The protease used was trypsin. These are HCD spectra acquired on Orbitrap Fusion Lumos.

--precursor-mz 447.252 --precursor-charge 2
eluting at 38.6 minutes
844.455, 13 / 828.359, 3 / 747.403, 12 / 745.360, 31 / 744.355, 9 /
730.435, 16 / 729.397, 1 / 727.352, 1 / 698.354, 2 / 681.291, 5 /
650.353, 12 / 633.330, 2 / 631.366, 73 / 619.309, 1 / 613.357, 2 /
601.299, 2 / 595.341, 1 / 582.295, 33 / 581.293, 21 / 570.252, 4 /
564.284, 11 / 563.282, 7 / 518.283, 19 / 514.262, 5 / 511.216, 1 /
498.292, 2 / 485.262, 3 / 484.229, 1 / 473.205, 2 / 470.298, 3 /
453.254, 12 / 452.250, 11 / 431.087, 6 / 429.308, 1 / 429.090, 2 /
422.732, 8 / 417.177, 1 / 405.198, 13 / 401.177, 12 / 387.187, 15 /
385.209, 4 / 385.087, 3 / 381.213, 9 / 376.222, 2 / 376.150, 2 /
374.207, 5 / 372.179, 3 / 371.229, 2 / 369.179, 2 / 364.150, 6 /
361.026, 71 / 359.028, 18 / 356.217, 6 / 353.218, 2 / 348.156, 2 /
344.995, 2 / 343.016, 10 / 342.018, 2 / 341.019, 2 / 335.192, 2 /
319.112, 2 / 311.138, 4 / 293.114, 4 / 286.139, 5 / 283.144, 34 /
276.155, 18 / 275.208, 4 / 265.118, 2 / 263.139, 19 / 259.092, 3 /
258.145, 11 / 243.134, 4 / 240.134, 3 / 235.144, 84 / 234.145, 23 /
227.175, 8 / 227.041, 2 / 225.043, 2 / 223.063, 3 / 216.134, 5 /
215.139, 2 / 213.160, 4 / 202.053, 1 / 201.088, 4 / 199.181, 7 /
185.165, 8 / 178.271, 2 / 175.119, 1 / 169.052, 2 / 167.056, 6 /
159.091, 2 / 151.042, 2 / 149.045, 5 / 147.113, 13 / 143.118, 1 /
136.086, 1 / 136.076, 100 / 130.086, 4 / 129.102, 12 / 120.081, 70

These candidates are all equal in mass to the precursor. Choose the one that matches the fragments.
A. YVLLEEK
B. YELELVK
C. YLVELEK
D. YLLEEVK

Option A: YVLLEEK. Matched b and y ions per candidate: 8 for A, 4 for B, 6 for C and 3 for D.

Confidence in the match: confident, 99%
Peak annotations: Imm-Y (136.076), a2+ (235.144), y5+ (631.366), b2+ (263.139), y4+ (518.283), y2+ (276.155), y6+ (730.435), y3-H2O+ (387.187), y1+ (147.113), y3+ (405.198), y1-H2O+ (129.102), y2-H2O+ (258.145), int. LLE (356.217), y1-NH3+ (130.086), int. LLEE (485.262), int. LEE (372.179), y5-H2O+ (613.357), b3+ (376.222)
Likely co-fragmented peptide: VLDGIPPPYDKK [z=3] - b2+ (213.160), y2+ (275.208), b4+ (385.209), b5+ (498.292), b6+ (595.341), y5+ (650.353), y6+ (747.403), y7+ (844.455)